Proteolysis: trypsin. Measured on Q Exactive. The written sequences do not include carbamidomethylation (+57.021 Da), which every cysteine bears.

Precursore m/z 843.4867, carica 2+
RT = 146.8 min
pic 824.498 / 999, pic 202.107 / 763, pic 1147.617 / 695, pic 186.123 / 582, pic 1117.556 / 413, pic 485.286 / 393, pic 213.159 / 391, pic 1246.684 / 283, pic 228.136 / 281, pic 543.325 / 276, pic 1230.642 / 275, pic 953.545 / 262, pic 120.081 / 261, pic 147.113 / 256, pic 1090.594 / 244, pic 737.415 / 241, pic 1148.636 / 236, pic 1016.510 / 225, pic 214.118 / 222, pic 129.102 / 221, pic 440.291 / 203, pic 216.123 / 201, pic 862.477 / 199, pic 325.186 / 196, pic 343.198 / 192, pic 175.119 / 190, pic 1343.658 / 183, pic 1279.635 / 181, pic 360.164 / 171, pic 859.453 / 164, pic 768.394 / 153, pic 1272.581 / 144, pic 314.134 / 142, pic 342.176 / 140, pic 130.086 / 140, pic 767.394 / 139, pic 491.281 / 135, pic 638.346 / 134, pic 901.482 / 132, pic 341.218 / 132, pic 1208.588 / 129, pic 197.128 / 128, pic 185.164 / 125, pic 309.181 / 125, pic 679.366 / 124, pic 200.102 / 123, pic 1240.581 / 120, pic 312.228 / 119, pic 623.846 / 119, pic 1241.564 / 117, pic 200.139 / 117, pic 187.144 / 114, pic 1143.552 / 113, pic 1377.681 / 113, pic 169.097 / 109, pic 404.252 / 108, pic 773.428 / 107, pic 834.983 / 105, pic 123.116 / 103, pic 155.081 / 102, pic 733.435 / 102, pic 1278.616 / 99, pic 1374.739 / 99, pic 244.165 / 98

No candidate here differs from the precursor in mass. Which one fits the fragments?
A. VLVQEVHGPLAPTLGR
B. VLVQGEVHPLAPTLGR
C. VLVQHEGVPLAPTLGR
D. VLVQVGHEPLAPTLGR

(D)

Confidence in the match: 99%
Fragment ions: 175.119 = y1 | 543.325 = y5 | 824.498 = y8 | 953.545 = y9 | 1090.594 = y10 | 1147.617 = y11 | 1246.684 = y12 | 623.846 = y12(2+) | 1374.739 = y13 | 737.415 = y14(2+) | 213.159 = b2 | 312.228 = b3 | 440.291 = b4 | 733.435 = b7 | 862.477 = b8 | 679.366 = y13-17(2+) | 185.164 = a2 | 834.983 = parent-17(2+) | 341.218 = internal-LVQ
Further peaks fit a co-eluting peptide: NVQAEEM(+15.99)VEFSSGLK (2+), giving 147.113 = y1 | 214.118 = b2 | 342.176 = b3 | 404.252 = y4 | 491.281 = y5 | 638.346 = y6 | 767.394 = y7